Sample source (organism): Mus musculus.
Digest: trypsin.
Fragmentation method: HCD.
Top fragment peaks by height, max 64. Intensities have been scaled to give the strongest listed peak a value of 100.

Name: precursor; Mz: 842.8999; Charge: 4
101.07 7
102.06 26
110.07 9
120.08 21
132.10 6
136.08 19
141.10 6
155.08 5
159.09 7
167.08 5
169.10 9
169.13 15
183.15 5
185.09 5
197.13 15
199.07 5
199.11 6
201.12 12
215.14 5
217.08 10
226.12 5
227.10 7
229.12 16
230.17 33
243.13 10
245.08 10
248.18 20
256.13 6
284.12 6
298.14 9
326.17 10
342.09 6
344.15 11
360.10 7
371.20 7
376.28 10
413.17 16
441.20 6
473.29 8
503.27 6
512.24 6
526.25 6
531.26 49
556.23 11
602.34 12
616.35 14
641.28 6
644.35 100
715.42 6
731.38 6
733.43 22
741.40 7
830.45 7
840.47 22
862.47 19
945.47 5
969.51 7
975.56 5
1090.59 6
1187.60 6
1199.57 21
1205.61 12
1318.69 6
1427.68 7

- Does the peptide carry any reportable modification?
  Yes; a TMT 6/10/11-plex tag on the N-terminus, phosphorylation on S13 and a TMT 6/10/11-plex tag on K22.

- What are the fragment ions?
    132.10 y1 +L
  733.43 y4 +K[+229.1629]DE
  862.47 y5 +E
  975.56 y6 +L
  1090.59 y7 +D
  1205.61 y8 +D
  1318.69 y9 +L
  531.26 b3 +[+229.1629]-DGE
  644.35 b4 +L
  741.40 b5 +P
  840.47 b6 +V
  969.51 b7 +E
  1199.57 b9 +DD
  1427.68 b11 +ID
  243.13 y2-H2O
  715.42 y4-H2O
  1187.60 y8-H2O
  503.27 a3
  616.35 a4
  169.13 internal PV-CO
  197.13 internal PV
  201.12 internal VE-CO
  217.08 internal ED-CO
  229.12 internal VE
  245.08 internal ED
  326.17 internal PVE
  342.09 internal EDD-H2O
  344.15 internal VED
  360.10 internal EDD
  441.20 internal PVED
  473.29 internal K[+229.1629]D
  556.23 internal PVEDD
  602.34 internal EK[+229.1629]D
  731.38 internal EK[+229.1629]DE
  102.06 imm. E
  230.17 cleaved tag

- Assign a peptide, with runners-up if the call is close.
  [+229.1629]-DGELPVEDDIDLS[+79.9663]DVELDDLEK[+229.1629]DEL (almost certain, 99%)

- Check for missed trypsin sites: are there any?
  Uncut after K22; total 1.

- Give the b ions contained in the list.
  b3, b4, b5, b6, b7, b9 and b11.

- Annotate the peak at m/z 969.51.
  That's b7 at m/z 969.51, in other words the first 7 residues (DGELPVE), charge 1+.

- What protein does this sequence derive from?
  Protein disulfide-isomerase A6 (Pdia6, Q922R8), residues 416 to 440.